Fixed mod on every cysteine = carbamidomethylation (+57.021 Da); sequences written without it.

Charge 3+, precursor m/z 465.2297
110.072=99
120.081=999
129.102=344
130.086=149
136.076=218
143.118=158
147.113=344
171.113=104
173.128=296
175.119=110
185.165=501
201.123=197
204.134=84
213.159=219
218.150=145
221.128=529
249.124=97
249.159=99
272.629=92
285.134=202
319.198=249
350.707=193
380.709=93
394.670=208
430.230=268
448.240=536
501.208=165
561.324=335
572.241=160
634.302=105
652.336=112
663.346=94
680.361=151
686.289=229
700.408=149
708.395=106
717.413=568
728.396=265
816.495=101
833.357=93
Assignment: FHDTANFLETAK, 99%
Error: -0.1 ppm | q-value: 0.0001 | Taxon: Psylliodes chrysocephalus | Neutral mass: 1392.667 Da | Order not fixed by the main ion series: F1-H2, D3-T4
Peak assignments: 110.072 is Imm-H, 120.081 is Imm-F, 129.102 is y1-H2O, 130.086 is y1-NH3, 147.113 is y1, 201.123 is y2-NH3, 218.150 is y2, 285.134 is b2, 319.198 is y3, 430.230 is y4-H2O, 448.240 is y4, 501.208 is b4, 561.324 is y5, 572.241 is b5, 686.289 is b6, 708.395 is y6, 833.357 is b7

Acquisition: The biological material was derived from Psylliodes chrysocephalus. Experimental condition: material: whole body, adult females (pool of 4). The digest was prepared with trypsin. The instrument in this experiment was Q Exactive; ions were fragmented by HCD.